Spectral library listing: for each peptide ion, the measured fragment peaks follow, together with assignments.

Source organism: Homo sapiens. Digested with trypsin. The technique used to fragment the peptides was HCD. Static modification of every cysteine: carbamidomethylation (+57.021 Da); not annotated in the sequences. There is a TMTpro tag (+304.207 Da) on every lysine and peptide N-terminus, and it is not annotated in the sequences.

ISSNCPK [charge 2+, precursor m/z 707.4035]
110.0713=10.1, 112.0871=8.0, 175.1188=44.0, 227.7521=22.2,
230.1712=63.7, 232.1777=11.7, 233.1809=24.9, 248.1938=9.2,
305.2148=65.7 [whole tag], 319.1932=8.7, 323.2270=8.4, 333.1877=8.3,
348.2576=8.8, 388.2885=9.9, 390.3039=33.3 [a1], 392.2503=9.0,
406.2638=41.6, 418.2997=50.1 [b1], 420.2421=11.1, 434.2589=32.8,
451.3217=39.8 [y1], 481.3105=8.6, 505.3322=14.8 [b2], 548.3730=100.0 [y2],
574.3521=8.0 [b3-H2O], 592.3651=10.5 [b3], 602.3491=12.2, 603.3073=37.3,
612.3447=9.4, 639.8316=18.5, 666.4091=8.4, 675.3424=76.3,
698.3862=11.7, 698.8901=16.5 [parent-NH3++], 731.4390=8.1, 775.4284=10.0,
818.4234=13.1, 822.4402=14.2 [y4], 838.4451=20.8 [a5], 866.4355=36.2 [b5],
909.4778=11.3 [y5], 916.4260=59.8, 995.5504=11.6, 996.5089=35.8 [y6],
1009.5338=16.3, 1109.5931=8.4, 1184.6404=11.5, 1187.5413=8.1,
1188.5386=28.0, 1189.5365=29.7, 1192.5507=36.7, 1194.5574=41.1,
1234.6531=9.7, 1235.6459=14.7, 1236.6309=13.0, 1239.6637=8.0,
1240.6560=12.8, 1242.6487=8.8, 1251.6652=14.2, 1252.6747=45.9,
1253.6748=48.7, 1256.6826=38.8, 1257.6835=41.2, 1258.6812=51.1
ID confidence: 95%

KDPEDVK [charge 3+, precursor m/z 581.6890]
110.0713=14.7, 136.0755=9.0, 155.0812=6.4, 175.1186=15.0,
230.1727=35.4, 232.1792=9.5, 233.1820=13.3, 241.0821=8.8,
259.0919=6.5, 304.1610=7.9, 305.2162=28.2 [whole tag], 388.2906=10.9,
390.7855=10.1, 426.7780=100.0 [b2++], 434.2585=13.1, 451.3219=49.7 [y1],
521.2894=20.6, 550.3900=36.4 [y2], 562.3517=21.3, 597.3382=21.2 [b5++],
615.3798=6.1, 633.3874=7.1, 634.3742=15.6, 665.4163=14.1 [y3],
690.4201=11.1, 691.4120=21.9, 695.4192=25.7, 696.4221=32.5,
703.3987=7.9, 704.3992=8.5, 721.4047=7.7, 722.4105=10.8,
731.3741=6.5, 734.3857=9.6, 736.3904=11.1, 757.4449=6.8,
790.9726=11.7, 791.4654=23.7, 791.9631=26.2, 792.4615=29.4,
793.9669=35.2, 794.4677=45.3 [y4], 851.4525=9.2, 852.5506=23.2 [b2],
891.5122=95.6 [y5], 985.4891=7.9, 1001.5311=8.0, 1002.5225=22.2,
1003.5197=23.4, 1006.5377=13.5 [y6], 1032.5352=6.2, 1033.5300=6.9,
1036.5396=9.4, 1037.5468=9.7, 1039.5516=7.0, 1418.7880=6.9,
1420.7784=12.4, 1422.7716=11.5, 1423.7823=11.5, 1426.8021=10.0,
1427.7877=7.1, 1428.7980=20.4, 1430.7981=18.5, 1432.8115=19.4
ID confidence: 99%

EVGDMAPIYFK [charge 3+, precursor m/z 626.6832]
110.0712=8.2, 116.0706=1.6, 119.0490=1.6, 120.0806=12.3 [immonium F],
136.0753=32.3 [immonium Y], 141.1017=1.5 [internal-AP-CO], 156.0765=1.2, 159.0915=2.6,
169.0968=2.9 [internal-AP], 173.0555=2.0 [internal-GD], 175.1186=1.4, 183.1488=54.7 [internal-PI-CO],
211.1437=23.5 [internal-PI], 230.1707=7.7, 232.1776=1.7, 233.1808=1.9,
249.1594=2.3, 272.1237=1.8 [internal-VGD], 283.1435=4.4, 305.2147=7.8 [whole tag],
323.2257=1.4, 353.1909=1.6, 374.2068=4.6 [internal-PIY], 388.2886=4.6,
406.2632=2.1 [a1], 418.2993=1.7, 418.7107=1.9, 434.2576=16.1 [b1],
445.2217=1.2, 450.3171=1.8, 451.3205=47.2 [y1], 454.2289=1.2,
454.7310=1.5, 464.0890=1.2, 486.8000=1.6, 505.3310=2.6 [a2],
533.3262=9.5 [b2], 564.4048=2.1, 583.4249=3.4, 590.3472=4.2 [b3],
597.3857=1.1, 598.3880=47.9 [y2], 607.3762=1.4, 633.3900=2.3,
687.3639=1.3 [b4-H2O], 704.3749=2.9, 705.3730=100.0 [b4], 732.4592=1.7,
761.4508=41.9 [y3], 800.4187=1.3, 808.4180=4.4 [a5], 836.4135=37.4 [b5],
874.5349=5.3 [y4], 875.5373=5.3 [y4 iso1], 879.4553=6.5 [a6], 889.4355=1.4 [b6-H2O],
890.4434=1.8, 907.4503=44.5 [b6], 971.5854=4.1 [y5], 972.5898=6.7,
1005.5035=1.7, 1090.5913=1.1, 1117.5883=1.8 [b8], 1118.5909=2.7
ID confidence: 99%

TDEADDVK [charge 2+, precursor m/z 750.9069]
148.8537=3.0, 148.9649=3.1, 179.1706=4.4, 227.7454=2.8,
230.1709=23.7, 232.1784=11.5, 233.1808=20.7, 305.2153=20.7 [whole tag],
362.2378=3.5, 378.2689=3.7 [a1], 388.2889=7.9, 404.2834=2.9,
406.2626=15.1 [b1], 451.3209=53.7 [y1], 508.3424=6.9, 519.3082=5.4,
521.2897=47.2 [b2], 550.3891=52.6 [y2], 622.3388=8.3 [a3], 635.4033=3.2,
650.3309=28.3 [b3], 665.4157=33.9 [y3], 693.3726=4.7 [a4], 721.3685=15.3 [b4],
741.9037=6.7 [parent-H2O++], 780.4426=14.0 [y4], 790.2850=2.9, 791.2779=2.6,
836.3961=42.8 [b5], 851.4788=17.0 [y5], 854.4054=2.7, 933.4128=5.0 [b6-H2O],
951.2962=2.9, 951.4224=100.0 [b6], 962.5162=3.9 [y6-H2O], 980.5225=18.1 [y6],
982.5041=3.3, 993.4717=5.6, 1022.4940=4.8 [a7], 1050.4902=29.2 [b7],
1068.5048=6.4, 1095.5461=10.5 [y7], 1097.5232=4.2, 1107.4930=3.2,
1178.5548=4.3, 1180.5260=3.0, 1196.5945=13.0, 1250.6075=2.9,
1253.6278=3.1, 1268.6268=10.3, 1271.6309=6.6, 1304.6394=2.6,
1311.6410=2.8, 1321.6572=9.7, 1322.6495=20.2, 1325.6580=4.8,
1326.6708=5.6, 1327.6671=7.5, 1338.6791=23.5, 1339.6697=69.6,
1340.6666=79.3, 1343.6768=24.1, 1344.6792=29.4, 1345.6816=33.5
ID confidence: 99%